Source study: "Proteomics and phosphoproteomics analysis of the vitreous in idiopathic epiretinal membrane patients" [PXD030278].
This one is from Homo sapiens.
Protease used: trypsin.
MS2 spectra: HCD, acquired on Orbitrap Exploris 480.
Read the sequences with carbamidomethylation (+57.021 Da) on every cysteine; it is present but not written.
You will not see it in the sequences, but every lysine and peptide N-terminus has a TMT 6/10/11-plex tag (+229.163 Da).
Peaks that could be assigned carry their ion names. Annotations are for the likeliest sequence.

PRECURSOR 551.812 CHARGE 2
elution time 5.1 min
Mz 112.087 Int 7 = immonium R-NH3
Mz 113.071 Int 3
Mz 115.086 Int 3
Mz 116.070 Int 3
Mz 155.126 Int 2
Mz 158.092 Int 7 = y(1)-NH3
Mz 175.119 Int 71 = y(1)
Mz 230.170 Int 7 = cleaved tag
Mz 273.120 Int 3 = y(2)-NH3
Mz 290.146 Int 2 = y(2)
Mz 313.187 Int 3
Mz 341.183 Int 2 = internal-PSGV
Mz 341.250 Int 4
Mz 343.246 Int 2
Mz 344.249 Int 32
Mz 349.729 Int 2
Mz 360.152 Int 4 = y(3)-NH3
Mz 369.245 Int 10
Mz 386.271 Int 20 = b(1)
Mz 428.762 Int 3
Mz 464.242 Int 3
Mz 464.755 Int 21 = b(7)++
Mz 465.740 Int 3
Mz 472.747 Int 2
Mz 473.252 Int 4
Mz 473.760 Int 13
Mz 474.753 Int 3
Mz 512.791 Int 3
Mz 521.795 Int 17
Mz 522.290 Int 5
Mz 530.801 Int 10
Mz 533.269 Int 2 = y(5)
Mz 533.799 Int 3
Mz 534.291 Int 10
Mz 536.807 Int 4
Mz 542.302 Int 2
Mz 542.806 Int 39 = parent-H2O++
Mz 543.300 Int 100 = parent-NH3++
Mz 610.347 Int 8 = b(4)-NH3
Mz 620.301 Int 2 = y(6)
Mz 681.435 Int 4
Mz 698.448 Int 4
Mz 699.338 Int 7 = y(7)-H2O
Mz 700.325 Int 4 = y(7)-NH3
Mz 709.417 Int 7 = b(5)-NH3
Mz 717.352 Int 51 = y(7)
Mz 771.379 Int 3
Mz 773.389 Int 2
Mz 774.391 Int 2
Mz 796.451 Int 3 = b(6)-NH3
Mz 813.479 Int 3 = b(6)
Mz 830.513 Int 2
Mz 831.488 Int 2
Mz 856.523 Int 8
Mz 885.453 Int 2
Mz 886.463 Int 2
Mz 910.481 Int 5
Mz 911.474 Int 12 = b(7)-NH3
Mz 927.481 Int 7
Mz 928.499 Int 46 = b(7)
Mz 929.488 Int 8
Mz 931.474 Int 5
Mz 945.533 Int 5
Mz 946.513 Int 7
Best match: RPSGVSN(deam)R (99%)
Theoretical neutral mass: 1101.6094 Da; Intensity explained: 66%; Bonds covered: 5 of 7; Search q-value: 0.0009; Residues the ladder does not order: G4-S6